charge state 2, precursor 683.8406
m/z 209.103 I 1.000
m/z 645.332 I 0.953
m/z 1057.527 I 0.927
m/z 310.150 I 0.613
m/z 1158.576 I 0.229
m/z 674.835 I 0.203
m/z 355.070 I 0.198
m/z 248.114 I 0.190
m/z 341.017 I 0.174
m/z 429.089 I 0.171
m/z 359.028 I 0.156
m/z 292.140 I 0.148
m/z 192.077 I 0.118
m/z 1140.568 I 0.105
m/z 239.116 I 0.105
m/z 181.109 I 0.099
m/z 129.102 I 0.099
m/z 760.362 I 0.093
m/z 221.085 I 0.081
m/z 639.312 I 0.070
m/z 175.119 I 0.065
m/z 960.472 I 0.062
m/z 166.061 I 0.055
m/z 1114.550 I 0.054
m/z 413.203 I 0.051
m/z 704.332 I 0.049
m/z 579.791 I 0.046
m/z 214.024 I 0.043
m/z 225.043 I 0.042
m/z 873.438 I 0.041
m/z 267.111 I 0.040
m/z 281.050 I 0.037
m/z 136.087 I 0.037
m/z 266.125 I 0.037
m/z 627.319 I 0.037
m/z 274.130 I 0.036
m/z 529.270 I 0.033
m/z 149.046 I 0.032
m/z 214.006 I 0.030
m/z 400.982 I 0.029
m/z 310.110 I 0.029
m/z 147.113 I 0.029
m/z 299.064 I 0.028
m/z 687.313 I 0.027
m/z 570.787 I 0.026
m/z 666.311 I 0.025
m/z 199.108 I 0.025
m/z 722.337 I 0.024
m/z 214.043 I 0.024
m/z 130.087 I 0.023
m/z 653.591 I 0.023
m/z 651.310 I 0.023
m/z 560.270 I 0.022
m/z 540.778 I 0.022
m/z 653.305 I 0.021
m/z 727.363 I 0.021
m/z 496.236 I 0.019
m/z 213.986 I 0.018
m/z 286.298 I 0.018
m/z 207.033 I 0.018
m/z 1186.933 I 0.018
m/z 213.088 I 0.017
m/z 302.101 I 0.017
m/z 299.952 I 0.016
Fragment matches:
- 175.119: y1
- 645.332: y6
- 760.362: y7
- 873.438: y8
- 960.472: y9
- 1057.527: y10
- 529.270: y10^2+
- 1158.576: y11
- 579.791: y11^2+
- 209.103: b2
- 310.150: b3
- 627.319: y6-H2O
- 1140.568: y11-H2O
- 570.787: y11-H2O^2+
- 639.312: y12-H2O^2+
- 292.140: b3-H2O
- 704.332: b7-H2O
- 181.109: a2
- 674.835: prec-H2O^2+
- 199.108: int(TP)
- 213.088: int(DP)
- 413.203: int(PSID)
Best match: AHTPSIDPSSQAR [near certain]
Modifications: none; Share of listed intensity explained: 69%; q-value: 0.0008; Precursor neutral mass: 1365.667 Da

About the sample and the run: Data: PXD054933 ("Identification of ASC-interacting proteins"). The sample was sourced from Mus musculus. Recorded for this sample: material: bone marrow-derived macrophages; genotype: wild type; treatment: LPS plus ATP; dose: LPS 500 ng/mL, ATP 5 mM; extract: anti-ASC immunoprecipitation. Proteolysis was carried out with trypsin. Setup: Q Exactive HF, HCD.